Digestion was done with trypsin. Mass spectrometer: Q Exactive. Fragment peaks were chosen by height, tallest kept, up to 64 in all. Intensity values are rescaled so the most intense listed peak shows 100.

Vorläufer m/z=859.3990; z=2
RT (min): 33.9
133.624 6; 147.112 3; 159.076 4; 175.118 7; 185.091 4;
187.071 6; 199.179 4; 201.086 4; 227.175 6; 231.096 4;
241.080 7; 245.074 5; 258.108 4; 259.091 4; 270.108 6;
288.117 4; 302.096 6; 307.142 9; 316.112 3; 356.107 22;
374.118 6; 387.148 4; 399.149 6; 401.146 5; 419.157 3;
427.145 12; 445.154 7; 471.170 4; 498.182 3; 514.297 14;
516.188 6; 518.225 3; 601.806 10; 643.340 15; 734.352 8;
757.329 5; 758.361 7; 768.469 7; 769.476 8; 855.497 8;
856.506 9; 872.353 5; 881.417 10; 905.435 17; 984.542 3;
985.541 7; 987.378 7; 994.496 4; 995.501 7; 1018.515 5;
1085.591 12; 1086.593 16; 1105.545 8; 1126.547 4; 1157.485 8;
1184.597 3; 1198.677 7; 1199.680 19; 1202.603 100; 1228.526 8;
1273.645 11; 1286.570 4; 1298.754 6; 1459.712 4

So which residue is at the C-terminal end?
That is arginine (R).

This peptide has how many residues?
A total of 15 residues.

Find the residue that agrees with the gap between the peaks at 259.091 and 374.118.
A residue mass of 115.027, that of aspartate (D), matches the observed gap of 115.027.

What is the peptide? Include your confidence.
EEDAAPSIFDEPLER
Probability correct: 0.99
Also possible: none close

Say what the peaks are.
159.076: internal DA-CO, 175.118: y1, 185.091: internal PS, 187.071: internal DA, 231.096: a2, 241.080: b2-H2O, 245.074: internal ED, 258.108: internal DAA, 259.091: b2, 316.112: internal EDA, 356.107: b3-H2O, 374.118: b3, 387.148: internal EDAA, 427.145: b4-H2O, 445.154: b4, 498.182: b5-H2O, 514.297: y4, 516.188: b5, 601.806: y10²⁺, 643.340: y5, 758.361: y6, 905.435: y7, 1018.515: y8, 1105.545: y9, 1184.597: y10-H2O, 1202.603: y10, 1273.645: y11, 1459.712: y13
Likely also present: EASMVITESPAALQLR, charge 2, m/z 858.45; its peaks: 201.086: b2, 288.117: b3, 419.157: b4, 518.225: b5, 768.469: y7, 855.497: y8, 984.542: y9, 1085.591: y10, 1198.677: y11